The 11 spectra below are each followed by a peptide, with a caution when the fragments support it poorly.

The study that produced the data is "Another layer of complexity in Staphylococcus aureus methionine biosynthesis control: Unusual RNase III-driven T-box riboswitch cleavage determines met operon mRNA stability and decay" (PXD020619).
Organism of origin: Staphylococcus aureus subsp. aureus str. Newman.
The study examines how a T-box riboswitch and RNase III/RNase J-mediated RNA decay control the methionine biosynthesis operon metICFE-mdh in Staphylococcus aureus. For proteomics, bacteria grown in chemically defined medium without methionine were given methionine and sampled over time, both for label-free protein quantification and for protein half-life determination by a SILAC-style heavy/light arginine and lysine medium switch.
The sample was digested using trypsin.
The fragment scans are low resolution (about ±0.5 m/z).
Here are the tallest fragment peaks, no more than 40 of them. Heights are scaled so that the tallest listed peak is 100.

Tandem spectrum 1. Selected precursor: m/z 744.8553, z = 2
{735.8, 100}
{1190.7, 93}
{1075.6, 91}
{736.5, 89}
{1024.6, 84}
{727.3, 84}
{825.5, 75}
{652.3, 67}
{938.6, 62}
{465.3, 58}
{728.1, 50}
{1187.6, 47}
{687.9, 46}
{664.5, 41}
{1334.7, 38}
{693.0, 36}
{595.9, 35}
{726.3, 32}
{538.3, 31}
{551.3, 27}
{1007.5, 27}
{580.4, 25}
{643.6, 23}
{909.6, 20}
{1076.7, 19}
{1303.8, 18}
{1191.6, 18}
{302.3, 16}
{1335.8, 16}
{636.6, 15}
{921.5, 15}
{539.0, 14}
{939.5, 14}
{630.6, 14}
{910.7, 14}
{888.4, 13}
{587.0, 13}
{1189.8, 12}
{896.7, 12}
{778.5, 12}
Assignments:
y2	302.3
y3	465.3
y4	580.4
y6	825.5
y7	938.6
y8	1075.6
y8^2+	538.3
y9	1190.7
y9^2+	595.9
y10	1303.8
y10^2+	652.3
y11^2+	687.9
b5	551.3
b6	664.5
b7	778.5
b8	909.6
b9	1024.6
b10	1187.6
b11	1334.7
y7-NH3	921.5
y9-H2O^2+	587.0
y10-H2O^2+	643.6
b9-NH3	1007.5
p-H2O^2+	735.8
b8 isotope	910.7
y7 isotope	939.5
y8 isotope	1076.7
y9 isotope	1191.6
b11 isotope	1335.8
ID: NALDHLNMDYFK[+8.0142] - 0.99
Calculated mass: 1487.6958 Da; Backbone bonds with an ion: 11 of 11; Residues whose order the peaks leave open: none

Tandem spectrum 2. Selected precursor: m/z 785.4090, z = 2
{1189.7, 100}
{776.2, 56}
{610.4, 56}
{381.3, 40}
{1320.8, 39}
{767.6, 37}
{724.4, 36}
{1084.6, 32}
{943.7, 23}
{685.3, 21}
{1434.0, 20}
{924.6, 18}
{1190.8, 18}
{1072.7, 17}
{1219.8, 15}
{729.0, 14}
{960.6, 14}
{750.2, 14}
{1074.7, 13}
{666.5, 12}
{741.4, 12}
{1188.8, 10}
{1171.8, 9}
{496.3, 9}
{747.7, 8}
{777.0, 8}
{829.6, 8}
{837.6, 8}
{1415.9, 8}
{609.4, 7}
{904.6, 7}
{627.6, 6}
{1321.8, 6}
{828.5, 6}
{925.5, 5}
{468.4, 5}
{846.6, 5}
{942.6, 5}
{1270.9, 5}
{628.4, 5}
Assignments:
y3	381.3
y4	496.3
y6	666.5
y7	829.6
y8	943.7
y9	1072.7
y10	1219.8
y11	1320.8
y12	1434.0
b5	627.6
b6	741.4
b7	904.6
b9	1074.7
b10	1189.7
b6-NH3	724.4
b10-H2O	1171.8
y10^2+ or b5-NH3	610.4
p-H2O^2+	776.2
b10 isotope	1190.8
y11 isotope	1321.8
ID: K[+8.0142]LTFENYGLDPEK[+8.0142] - 0.99
Calculated mass: 1568.8057 Da; Backbone bonds with an ion: 9 of 12; Residues whose order the peaks leave open: G8-L9, P11-K13

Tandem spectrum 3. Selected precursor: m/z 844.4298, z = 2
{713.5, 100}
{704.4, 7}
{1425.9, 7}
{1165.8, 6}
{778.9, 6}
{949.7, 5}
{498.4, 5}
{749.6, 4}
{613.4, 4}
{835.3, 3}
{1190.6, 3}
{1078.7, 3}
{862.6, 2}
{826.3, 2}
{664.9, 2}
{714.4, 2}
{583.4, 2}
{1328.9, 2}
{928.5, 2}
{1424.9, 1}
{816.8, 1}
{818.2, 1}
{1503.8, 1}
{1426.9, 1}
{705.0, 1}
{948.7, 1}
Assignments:
y4	498.4
y5	613.4
y6	749.6
y7	862.6
y8	949.7
y9	1078.7
y10	1165.8
y11^2+	664.9
y12	1425.9
y12^2+	713.5
y13^2+	778.9
b7	826.3
b10	1190.6
b13	1503.8
y12-H2O^2+	704.4
y12 isotope	1426.9
ID: MMPYSESLK[+8.0142]DTLVR[+10.0083] - 0.99
Calculated mass: 1686.8440 Da; Backbone bonds with an ion: 11 of 13; Residues whose order the peaks leave open: T11-V13

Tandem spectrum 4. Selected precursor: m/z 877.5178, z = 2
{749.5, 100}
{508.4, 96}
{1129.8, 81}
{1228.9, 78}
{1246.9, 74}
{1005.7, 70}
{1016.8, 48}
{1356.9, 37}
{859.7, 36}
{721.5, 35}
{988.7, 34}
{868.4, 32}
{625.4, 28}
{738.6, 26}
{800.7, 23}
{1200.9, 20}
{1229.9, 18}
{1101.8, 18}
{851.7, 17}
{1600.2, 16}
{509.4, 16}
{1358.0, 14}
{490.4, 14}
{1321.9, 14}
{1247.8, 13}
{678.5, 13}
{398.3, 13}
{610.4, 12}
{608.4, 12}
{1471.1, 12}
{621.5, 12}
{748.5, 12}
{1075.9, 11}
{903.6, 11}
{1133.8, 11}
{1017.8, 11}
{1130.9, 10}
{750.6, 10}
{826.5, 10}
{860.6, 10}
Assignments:
y3	398.3
y5	625.4
y6	738.6
y7	851.7
y9	1005.7
y11	1133.8
y12	1246.9
b4	508.4
b5	621.5
b6	678.5
b7	749.5
b9	903.6
b10	1016.8
b11	1129.8
b12	1228.9
b13	1356.9
b14	1471.1
b15^2+	800.7
y5-NH3	608.4
b4-H2O	490.4
a11	1101.8
a12	1200.9
y6-NH3 or a7	721.5
p-H2O^2+	868.4
b7 isotope	750.6
b10 isotope	1017.8
b11 isotope	1130.9
b12 isotope	1229.9
y12 isotope	1247.8
b13 isotope	1358.0
ID: R[+10.0083]LLDLGAPGIIVQNEK[+8.0142] - 0.99
Calculated mass: 1753.0217 Da; Backbone bonds with an ion: 11 of 15; Residues whose order the peaks leave open: R1-D4, P8-G9

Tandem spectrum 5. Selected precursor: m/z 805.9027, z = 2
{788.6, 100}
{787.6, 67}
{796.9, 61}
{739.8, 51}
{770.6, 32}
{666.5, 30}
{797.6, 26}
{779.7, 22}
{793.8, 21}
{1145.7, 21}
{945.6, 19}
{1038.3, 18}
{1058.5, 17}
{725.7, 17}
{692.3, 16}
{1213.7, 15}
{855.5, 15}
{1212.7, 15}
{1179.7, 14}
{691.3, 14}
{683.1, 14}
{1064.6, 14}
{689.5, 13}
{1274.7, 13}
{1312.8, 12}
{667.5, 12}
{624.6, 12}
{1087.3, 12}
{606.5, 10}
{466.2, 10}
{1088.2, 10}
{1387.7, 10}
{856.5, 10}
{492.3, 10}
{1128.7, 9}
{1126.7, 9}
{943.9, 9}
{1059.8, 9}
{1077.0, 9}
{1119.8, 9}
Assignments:
y9	945.6
y10	1058.5
y11	1145.7
y12	1274.7
y13	1387.7
b4	466.2
b6	666.5
b9	1064.6
b10	1179.7
b14^2+	739.8
p-H2O^2+	796.9
b6 isotope	667.5
ID: SK[+8.0142]LESLFK[+8.0142]DDNGGAN - 0.99
Calculated mass: 1609.7919 Da; Backbone bonds with an ion: 8 of 14; Residues whose order the peaks leave open: S1-K2, F7-D9, N11-A14

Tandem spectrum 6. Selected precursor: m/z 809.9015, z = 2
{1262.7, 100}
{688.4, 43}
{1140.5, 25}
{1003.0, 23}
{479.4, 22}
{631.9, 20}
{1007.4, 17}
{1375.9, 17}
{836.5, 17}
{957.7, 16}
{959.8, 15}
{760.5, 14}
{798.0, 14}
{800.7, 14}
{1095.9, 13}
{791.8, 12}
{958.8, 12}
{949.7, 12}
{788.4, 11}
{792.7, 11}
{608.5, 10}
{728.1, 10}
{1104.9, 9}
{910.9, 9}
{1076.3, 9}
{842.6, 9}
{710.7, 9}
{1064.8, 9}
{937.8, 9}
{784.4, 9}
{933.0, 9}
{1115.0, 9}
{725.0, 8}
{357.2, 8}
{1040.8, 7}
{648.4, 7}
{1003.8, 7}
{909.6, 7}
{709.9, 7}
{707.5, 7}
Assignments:
y4	479.4
y5	608.5
y6	707.5
y7	836.5
y8	949.7
y9	1064.8
y11	1262.7
y11^2+	631.9
y12	1375.9
y12^2+	688.4
b3	357.2
b10	1140.5
ID: [+57.0215]-GELPTDIEVEAFNK - 0.65 / GE[+57.0215]LPTDIEVEAFNK - 0.05

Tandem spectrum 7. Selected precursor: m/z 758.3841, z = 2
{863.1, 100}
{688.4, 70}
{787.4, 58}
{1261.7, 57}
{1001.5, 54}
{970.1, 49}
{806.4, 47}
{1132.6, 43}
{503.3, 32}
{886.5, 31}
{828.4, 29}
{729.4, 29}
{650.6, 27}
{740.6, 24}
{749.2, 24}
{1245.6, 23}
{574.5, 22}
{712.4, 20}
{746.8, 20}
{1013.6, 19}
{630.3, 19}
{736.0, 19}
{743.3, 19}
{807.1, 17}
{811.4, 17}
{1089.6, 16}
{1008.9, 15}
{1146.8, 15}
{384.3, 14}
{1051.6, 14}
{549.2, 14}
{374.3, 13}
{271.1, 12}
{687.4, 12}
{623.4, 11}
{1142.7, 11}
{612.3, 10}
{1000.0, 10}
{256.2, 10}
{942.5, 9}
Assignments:
y3	374.3
y4	503.3
y5	574.5
y6	688.4
y7	787.4
y8	886.5
y9	1001.5
y10	1132.6
y11	1245.6
y11^2+	623.4
b3	271.1
b4	384.3
b6	630.3
b7	729.4
b8	828.4
b9	942.5
b10	1013.6
b11	1142.7
b6-H2O	612.3
p-H2O^2+	749.2
ID: [+57.0215]-GGVIMDVVNAEQAR - 0.65

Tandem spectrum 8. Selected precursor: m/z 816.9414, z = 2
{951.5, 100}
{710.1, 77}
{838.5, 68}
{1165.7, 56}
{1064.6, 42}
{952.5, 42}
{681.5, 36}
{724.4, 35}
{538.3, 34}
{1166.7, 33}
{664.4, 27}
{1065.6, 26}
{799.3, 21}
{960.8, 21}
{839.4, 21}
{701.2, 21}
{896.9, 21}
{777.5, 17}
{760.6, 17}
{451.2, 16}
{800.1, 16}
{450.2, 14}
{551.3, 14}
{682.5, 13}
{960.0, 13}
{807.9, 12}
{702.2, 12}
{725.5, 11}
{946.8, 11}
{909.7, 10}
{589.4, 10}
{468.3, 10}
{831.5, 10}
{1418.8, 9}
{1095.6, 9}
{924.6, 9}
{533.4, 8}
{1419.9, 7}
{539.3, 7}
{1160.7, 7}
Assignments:
y3	451.2
y4	538.3
y5	724.4
y6	838.5
y7	951.5
y8	1064.6
y9	1165.7
y11^2+	681.5
y12	1418.8
y12^2+	710.1
y13^2+	760.6
b5	468.3
b7	682.5
b9	909.7
b10	1095.6
b5-H2O	450.2
b6-H2O	551.3
b7-H2O	664.4
b8-H2O	777.5
p-H2O^2+	807.9
y4 isotope	539.3
y5 isotope	725.5
y6 isotope	839.4
y7 isotope	952.5
y8 isotope	1065.6
y9 isotope	1166.7
y12 isotope	1419.9
ID: LTGPVTILNWSFER - 0.99
Calculated mass: 1631.8671 Da; Backbone bonds with an ion: 10 of 13; Residues whose order the peaks leave open: P4-V5, F12-R14

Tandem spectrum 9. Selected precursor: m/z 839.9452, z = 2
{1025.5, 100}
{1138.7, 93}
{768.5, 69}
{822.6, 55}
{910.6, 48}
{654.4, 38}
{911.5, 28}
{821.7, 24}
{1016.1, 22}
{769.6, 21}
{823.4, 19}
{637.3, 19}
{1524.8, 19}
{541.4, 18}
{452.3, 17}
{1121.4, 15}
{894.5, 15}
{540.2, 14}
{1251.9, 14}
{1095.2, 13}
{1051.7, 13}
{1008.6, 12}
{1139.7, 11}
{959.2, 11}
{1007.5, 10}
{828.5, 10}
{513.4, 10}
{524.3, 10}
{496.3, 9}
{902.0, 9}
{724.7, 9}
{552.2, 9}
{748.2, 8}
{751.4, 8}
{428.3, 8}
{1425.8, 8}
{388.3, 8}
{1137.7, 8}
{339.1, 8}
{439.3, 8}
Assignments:
y5	439.3
y8	768.5
y10	910.6
y11	1025.5
y12	1138.7
y13	1251.9
y15^2+	748.2
b4	428.3
b5	541.4
b15	1425.8
b16	1524.8
b5-NH3	524.3
b9-NH3	894.5
a5 or y11^2+	513.4
b6-NH3 or y7-NH3	637.3
y7 or b6	654.4
b7-H2O or y8-NH3	751.4
b8-H2O or y9-NH3	822.6
y11-H2O or b10-H2O	1007.5
b10-NH3 or y11-NH3	1008.6
ID: LANEILDAANNTGGAVK[+8.0142] - 0.99
Calculated mass: 1677.8777 Da; Backbone bonds with an ion: 9 of 16; Residues whose order the peaks leave open: L1-A2, N3-E4, N10-T12, G13-A15

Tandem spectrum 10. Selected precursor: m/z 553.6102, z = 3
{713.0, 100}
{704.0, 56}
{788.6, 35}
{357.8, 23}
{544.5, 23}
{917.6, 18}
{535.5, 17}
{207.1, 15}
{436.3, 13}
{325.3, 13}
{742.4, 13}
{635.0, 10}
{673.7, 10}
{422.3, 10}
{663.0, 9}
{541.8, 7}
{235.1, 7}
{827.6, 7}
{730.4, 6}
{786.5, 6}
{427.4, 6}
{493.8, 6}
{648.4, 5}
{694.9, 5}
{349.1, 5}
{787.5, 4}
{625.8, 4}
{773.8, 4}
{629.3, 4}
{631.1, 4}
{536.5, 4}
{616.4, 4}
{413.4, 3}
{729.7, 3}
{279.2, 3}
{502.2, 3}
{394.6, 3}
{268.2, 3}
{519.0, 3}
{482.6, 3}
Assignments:
y2	268.2
y4	544.5
y5	673.7
y6	788.6
y7	917.6
y10^2+	648.4
y11^2+	713.0
y12^2+	786.5
b2	235.1
b5	629.3
b6	742.4
b7^2+	436.3
b8^2+	493.8
y11-H2O^2+	704.0
a2	207.1
ID: SFEHQIEDEYLLK[+8.0142] - 0.99
Calculated mass: 1657.8079 Da; Backbone bonds with an ion: 9 of 12; Residues whose order the peaks leave open: H4-Q5, Y10-L11, L12-K13

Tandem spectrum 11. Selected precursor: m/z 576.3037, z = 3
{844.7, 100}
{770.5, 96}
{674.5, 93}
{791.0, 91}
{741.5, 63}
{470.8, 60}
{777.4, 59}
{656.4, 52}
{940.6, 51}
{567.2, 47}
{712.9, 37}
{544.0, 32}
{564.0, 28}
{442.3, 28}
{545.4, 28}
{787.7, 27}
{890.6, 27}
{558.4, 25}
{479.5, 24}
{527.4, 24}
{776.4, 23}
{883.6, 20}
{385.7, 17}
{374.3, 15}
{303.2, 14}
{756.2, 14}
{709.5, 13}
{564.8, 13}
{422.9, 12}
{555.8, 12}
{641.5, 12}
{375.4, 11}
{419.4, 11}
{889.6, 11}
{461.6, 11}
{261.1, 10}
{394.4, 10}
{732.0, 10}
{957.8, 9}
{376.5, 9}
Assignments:
y3	303.2
y5	545.4
y6	674.5
y7^2+	394.4
y8	844.7
y8^2+	422.9
y9	957.8
y9^2+	479.5
y10^2+	544.0
b5	641.5
b6	770.5
b7	883.6
b7^2+	442.3
b8	940.6
b8^2+	470.8
b11^2+	656.4
b12^2+	712.9
b13^2+	741.5
b14^2+	791.0
b9^2+ or y5-H2O	527.4
ID: [+57.0215]-RPNTDELGLEELGVK - 0.70